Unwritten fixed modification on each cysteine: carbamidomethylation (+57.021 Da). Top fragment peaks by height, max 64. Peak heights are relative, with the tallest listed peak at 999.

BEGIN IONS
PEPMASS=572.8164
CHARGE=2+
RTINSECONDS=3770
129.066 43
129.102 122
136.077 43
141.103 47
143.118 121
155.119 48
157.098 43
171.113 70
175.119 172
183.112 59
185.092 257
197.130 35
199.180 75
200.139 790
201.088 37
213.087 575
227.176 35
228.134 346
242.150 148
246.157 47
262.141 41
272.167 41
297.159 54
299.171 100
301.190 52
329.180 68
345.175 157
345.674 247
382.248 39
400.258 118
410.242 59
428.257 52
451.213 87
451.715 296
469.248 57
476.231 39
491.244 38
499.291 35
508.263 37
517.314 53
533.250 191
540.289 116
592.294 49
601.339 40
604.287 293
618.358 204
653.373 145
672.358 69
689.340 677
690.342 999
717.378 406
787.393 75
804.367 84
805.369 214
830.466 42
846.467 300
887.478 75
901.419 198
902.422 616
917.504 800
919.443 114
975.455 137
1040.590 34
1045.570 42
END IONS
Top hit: NIAEVTTAVAR (60%); alternatively something else (40%)
Observed mass: 1143.618 Da
Marked peaks: 917.50 = y9, 200.14 = a2, 228.13 = b2, 846.47 = y8, 618.36 = y6, 175.12 = y1, 242.15 = internal AVA, 299.17 = b3, 517.31 = y5, 246.16 = y2

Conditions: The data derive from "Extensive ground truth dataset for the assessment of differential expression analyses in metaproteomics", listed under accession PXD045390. Protein digestion was performed with trypsin. Fragmentation by HCD; spectra measured on Orbitrap Exploris 480.